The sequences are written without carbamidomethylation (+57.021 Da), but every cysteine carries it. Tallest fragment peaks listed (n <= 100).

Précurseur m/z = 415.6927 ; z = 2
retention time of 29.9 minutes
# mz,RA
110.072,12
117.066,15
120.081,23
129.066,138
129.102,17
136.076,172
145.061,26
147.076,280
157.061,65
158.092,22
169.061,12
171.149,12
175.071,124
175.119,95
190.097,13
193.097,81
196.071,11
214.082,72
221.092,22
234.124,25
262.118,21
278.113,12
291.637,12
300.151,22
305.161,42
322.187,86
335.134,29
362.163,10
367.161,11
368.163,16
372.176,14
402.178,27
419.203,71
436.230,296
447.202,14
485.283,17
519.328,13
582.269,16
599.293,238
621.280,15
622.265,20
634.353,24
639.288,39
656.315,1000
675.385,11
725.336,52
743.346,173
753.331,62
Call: SSGYNFR, probability 0.99
Elemental formula: C36H51N11O12
Explained intensity: 87%
Order not fixed by the main ion series: none
Peak annotations:
656.315,y5
436.230,y3
147.076,a2
599.293,y4
743.346,y6
136.076,Y immonium
175.071,b2
175.119,y1
322.187,y2
193.097,GY-28 internal
214.082,b3-18
419.203,y3-17
157.061,b2-18
725.336,y6-18
305.161,y2-17
639.288,y5-17
335.134,GYN internal
145.061,SG internal
234.124,NF-28 internal
120.081,F immonium
300.151,y4^2
158.092,y1-17
221.092,GY internal
262.118,NF internal
582.269,y4-17
117.066,SG-28 internal
372.176,y6^2
278.113,YN internal
291.637,y4-17^2

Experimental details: Species sampled: Homo sapiens. Ions fragmented via HCD.